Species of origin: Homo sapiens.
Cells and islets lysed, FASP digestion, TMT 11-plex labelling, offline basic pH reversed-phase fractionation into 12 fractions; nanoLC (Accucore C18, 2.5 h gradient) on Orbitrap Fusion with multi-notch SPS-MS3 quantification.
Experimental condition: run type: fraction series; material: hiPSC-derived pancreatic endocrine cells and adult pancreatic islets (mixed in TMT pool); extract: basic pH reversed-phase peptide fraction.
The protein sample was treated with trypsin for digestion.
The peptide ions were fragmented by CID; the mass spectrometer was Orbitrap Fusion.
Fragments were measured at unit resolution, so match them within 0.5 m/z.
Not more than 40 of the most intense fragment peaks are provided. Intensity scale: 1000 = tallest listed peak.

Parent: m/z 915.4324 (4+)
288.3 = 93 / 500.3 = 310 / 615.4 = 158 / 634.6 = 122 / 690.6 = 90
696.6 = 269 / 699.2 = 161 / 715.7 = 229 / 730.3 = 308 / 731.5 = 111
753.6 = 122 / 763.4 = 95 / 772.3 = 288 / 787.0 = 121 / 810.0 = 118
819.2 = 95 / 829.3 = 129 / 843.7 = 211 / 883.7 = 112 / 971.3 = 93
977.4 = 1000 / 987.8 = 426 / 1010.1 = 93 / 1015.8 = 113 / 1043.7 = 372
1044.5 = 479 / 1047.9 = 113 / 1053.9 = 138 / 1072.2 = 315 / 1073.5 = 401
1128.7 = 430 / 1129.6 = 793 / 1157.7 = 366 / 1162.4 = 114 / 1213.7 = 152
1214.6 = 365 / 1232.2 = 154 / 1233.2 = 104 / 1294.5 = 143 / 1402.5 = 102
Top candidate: (+229.16)-AVGEPM(+15.99)RPLAEEC(+57.02)C(+57.02)QLGLGLC(+57.02)DQVDDPDLR
Probability: 99%
Modified residues: a TMT 6/10/11-plex tag on the N-terminus, oxidation on M6, carbamidomethylation on C13, carbamidomethylation on C14 and carbamidomethylation on C21
Elemental formula: C148[13C]4H249N42[15N]O53S4
Precursor mass error: -2.5 ppm
Cleavages seen: 14 of 29
Taxon: Homo sapiens
Order not shown by the fragments: A1-L9, C13-L16, G17-L18, D22-Q23, P27-D28, L29-R30
Peak labels: 288.3 is y(2), 500.3 is y(4), 615.4 is y(5), 730.3 is y(6), 829.3 is y(7), 1072.2 is y(9), 1402.5 is y(12), 787.0 is y(14)++, 1232.2 is y(21)++, 634.6 is b(10)++, 699.2 is b(11)++, 763.4 is b(12)++, 1043.7 is b(16)++, 1128.7 is b(18)++, 1157.7 is b(19)++, 1214.6 is b(20)++, 1294.5 is b(21)++, 843.7 is y(15)++ or b(13)++, 987.8 is y(17)++ or b(15)++, 731.5 is y(6) 13C